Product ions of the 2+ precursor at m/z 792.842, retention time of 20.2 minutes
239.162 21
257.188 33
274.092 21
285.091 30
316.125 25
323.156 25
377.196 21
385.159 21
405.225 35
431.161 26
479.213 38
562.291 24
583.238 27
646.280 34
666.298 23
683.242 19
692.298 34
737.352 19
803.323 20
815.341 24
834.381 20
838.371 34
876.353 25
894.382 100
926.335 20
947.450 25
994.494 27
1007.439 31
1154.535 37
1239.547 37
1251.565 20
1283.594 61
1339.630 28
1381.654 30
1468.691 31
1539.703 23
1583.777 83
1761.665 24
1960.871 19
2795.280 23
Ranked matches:
- WDEFISDEADEKT, secure, 99%
Formula: C69H97N15O28 | Intensity explained: 28% | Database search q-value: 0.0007 | Observed mass: 1583.669 Da | Residues whose order the peaks leave open: W1-D2, S6-D7, E8-D10, E11-T13
Assigned peaks: 377.196: y3 | 431.161: b3 | 692.298: y6 | 876.353: y8-H2O | 894.382: y8 | 1007.439: y9 | 1154.535: y10 | 1283.594: y11

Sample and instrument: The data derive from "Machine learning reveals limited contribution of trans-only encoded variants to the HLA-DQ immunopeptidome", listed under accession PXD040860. The sample under study is from Homo sapiens. Conditions of this sample: run type: fraction series; strain: IHW09031; material: HLA-homozygous B lymphoblastoid cells; medium: RPMI with 15% fetal bovine serum and sodium pyruvate; extract: HLA-DQ-bound peptides (SPVL3 antibody affinity eluate); fraction: RP-HPLC fraction 20. Undigested sample; no protease applied. Spectra from TripleTOF 5600.